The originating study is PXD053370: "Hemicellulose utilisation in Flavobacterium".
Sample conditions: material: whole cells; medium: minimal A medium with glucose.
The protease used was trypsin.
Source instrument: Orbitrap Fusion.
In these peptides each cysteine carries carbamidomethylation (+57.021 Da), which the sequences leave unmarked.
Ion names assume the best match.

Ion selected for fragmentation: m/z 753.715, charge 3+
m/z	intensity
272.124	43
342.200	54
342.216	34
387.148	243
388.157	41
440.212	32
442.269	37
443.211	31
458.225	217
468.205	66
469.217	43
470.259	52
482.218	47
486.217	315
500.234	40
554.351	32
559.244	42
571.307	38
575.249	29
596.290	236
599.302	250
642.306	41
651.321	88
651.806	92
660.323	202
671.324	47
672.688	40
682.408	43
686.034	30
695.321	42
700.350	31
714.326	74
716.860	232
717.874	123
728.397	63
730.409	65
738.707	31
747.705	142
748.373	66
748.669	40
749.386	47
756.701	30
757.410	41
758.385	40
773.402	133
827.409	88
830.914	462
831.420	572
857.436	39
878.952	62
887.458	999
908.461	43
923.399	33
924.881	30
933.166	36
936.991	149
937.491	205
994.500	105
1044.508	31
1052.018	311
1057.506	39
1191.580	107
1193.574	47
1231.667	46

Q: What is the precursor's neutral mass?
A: (m/z − 1.00728) × 3 = 2258.123 Da.

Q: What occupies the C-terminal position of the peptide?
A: Lysine, K.

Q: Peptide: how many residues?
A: Number of residues: 20.

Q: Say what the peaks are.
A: 908.461 y7; 1191.580 y10 +PDA; 596.290 y10(2+); 660.323 y11(2+) +Q; 716.860 y12(2+) +L; 773.402 y13(2+) +I; 830.914 y14(2+) +D; 887.458 y15(2+) +I; 936.991 y16(2+) +V; 994.500 y17(2+) +D; 1052.018 y18(2+) +D; 272.124 b3 +GVD; 387.148 b4 +D; 486.217 b5 +V; 599.302 b6 +I; 714.326 b7 +D; 827.409 b8 +I; 651.806 y11-17(2+); 878.952 y15-17(2+); 468.205 b5-18; 458.225 a5; 571.307 a6; 747.705 precursor-18(3+); 342.200 int. IDI; 443.211 int. DDVI; 470.259 int. DILQ; 831.420 y14(2+) isotope; 937.491 y16(2+) isotope

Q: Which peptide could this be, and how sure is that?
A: GVDDVIDILQPDAFYKDAHK
Confidence: confident, 99%

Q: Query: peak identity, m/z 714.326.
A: The identity of the m/z 714.326 peak is b7: the first 7 residues (GVDDVID), charge 1+.

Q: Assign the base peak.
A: m/z 887.458 is due to y15(2+), that is, the last 15 residues (IDILQPDAFYKDAHK), charge 2+.

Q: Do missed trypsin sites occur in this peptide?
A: The missed-cleavage count is 1, with no cut after K16.

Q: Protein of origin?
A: Replicative DNA helicase (NU08_3304, A0A444VVP9, Flavobacterium anhuiense), residues 46 to 65 (shared; other genes: 1).